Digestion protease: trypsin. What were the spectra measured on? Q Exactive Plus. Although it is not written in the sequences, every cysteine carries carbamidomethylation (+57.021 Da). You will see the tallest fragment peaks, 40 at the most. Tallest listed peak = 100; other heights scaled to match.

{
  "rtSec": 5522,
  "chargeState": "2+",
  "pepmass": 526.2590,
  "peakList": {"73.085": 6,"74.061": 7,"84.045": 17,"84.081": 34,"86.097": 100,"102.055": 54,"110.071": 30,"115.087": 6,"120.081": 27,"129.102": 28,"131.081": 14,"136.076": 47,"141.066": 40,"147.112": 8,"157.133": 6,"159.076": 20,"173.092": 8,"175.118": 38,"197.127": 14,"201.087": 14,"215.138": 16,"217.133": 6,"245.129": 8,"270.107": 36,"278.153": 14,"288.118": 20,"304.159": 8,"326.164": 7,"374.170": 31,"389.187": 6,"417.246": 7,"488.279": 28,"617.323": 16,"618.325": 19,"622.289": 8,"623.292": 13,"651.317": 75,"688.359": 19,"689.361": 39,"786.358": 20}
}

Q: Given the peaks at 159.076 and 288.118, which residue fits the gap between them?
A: For a gap of 129.042, the match is glutamate (E), with residue mass 129.043.

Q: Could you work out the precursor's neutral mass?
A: Taking the proton mass 1.00728 off the m/z and then multiplying by 2 gives 1050.503 Da.

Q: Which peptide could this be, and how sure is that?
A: GTEIPFEMK 99%

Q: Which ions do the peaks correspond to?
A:
74.061  T immonium
84.045  E-H2O immonium
84.081  K-NH3 immonium
86.097  L/I immonium
102.055  E immonium
120.081  F immonium
129.102  y1-H2O
131.081  a2
141.066  b2-H2O
147.112  y1
159.076  b2
217.133  PF-CO internal
245.129  PF internal
270.107  b3-H2O
278.153  y2
288.118  b3
326.164  y5 2+
374.170  PFE internal
389.187  y3-H2O
651.317  y5

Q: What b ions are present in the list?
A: b2 and b3.

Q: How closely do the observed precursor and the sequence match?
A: The error is -2.0 ppm, given a calculated m/z of 526.2601.